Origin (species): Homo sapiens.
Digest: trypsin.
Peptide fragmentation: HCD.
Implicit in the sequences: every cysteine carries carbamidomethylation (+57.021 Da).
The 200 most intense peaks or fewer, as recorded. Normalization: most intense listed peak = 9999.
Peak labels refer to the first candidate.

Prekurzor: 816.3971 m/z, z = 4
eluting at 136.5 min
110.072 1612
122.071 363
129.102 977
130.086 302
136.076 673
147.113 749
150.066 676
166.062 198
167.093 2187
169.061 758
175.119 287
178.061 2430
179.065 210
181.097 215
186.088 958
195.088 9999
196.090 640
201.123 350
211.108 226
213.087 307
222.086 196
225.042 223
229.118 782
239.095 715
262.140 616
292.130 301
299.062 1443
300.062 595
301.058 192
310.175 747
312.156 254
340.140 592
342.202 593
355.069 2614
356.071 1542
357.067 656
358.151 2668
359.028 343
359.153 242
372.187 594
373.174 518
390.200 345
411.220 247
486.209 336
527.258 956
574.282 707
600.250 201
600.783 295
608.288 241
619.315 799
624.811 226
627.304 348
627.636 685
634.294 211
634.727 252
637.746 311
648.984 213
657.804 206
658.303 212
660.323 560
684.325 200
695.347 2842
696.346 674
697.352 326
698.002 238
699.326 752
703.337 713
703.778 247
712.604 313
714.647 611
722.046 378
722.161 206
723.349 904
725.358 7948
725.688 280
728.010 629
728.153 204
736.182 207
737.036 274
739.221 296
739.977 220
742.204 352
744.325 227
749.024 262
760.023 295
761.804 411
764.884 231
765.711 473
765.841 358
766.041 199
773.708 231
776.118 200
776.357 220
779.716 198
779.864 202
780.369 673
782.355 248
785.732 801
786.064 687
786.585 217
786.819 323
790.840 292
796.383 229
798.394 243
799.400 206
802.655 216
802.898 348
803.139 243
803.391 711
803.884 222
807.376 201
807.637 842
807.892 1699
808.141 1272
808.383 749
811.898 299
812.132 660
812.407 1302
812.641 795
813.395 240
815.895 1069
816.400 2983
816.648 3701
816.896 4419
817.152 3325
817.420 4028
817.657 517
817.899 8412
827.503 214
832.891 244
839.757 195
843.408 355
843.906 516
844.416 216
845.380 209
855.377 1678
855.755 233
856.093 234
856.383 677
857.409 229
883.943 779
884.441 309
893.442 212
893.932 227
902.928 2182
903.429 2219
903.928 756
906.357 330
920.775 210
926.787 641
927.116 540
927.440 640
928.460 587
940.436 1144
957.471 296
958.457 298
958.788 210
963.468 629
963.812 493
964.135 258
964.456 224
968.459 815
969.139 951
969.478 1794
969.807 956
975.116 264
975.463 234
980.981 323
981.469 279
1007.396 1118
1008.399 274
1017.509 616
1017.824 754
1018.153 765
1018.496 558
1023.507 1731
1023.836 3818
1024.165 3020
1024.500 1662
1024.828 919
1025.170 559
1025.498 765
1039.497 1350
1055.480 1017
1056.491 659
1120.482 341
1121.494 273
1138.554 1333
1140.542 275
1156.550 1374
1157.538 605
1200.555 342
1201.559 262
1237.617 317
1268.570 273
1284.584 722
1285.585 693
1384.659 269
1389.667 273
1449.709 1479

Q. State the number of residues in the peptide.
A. Length: 28 residues.

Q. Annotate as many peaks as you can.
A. 110.072 H immonium, 129.102 y1-H2O, 130.086 y1-NH3, 136.076 Y immonium, 147.113 y1, 167.093 a2, 195.088 b2, 196.090 b2 iso1, 201.123 internal SL, 211.108 internal VE-H2O, 229.118 internal VE, 262.140 y2, 292.130 internal YQ, 340.140 b3-H2O, 358.151 b3, 359.153 b3 iso1, 372.187 y3-H2O, 373.174 y3-NH3, 390.200 y3, 486.209 b4, 527.258 y4, 600.250 b5, 608.288 y16 3+, 627.304 b16 3+, 627.636 b16 3+ iso1, 634.294 y11-NH3 2+, 660.323 b17 3+, 695.347 y6, 696.346 y6 iso1, 697.352 y6 iso2, 699.326 b6, 765.711 b20 3+, 766.041 b20 3+ iso1, 780.369 b7-H2O, 798.394 b7, 799.400 b7 iso1, 803.391 b21 3+, 811.898 parent-H2O 4+, 812.132 parent-NH3 4+, 816.400 parent 4+, 816.648 parent 4+ iso1, 816.896 parent 4+ iso2, 817.152 parent 4+ iso3, 832.891 b14 2+, 843.408 y15 2+, 843.906 y15 2+ iso1, 844.416 y15 2+ iso2, 855.377 y7, 856.383 y7 iso1, 902.928 y16-H2O 2+, 903.429 y16-H2O 2+ iso1, 903.928 y16-H2O 2+ iso2, 958.457 b25 3+, 958.788 b25 3+ iso1, 968.459 y8, 969.139 y25 3+, 969.478 y25 3+ iso1, 969.807 y25 3+ iso2, 980.981 b17-H2O 2+, 981.469 b17-NH3 2+, 1023.507 y26 3+, 1023.836 y26 3+ iso1, 1024.165 y26 3+ iso2, 1024.500 y26 3+ iso3, 1039.497 b27 3+, 1055.480 y9, 1056.491 y9 iso1, 1138.554 y10-H2O, 1156.550 y10, 1284.584 y11, 1285.585 y11 iso1

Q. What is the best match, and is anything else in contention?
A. {"GHYQNVVEVREEHSSKVQTSLCPAHQDK": 0.99}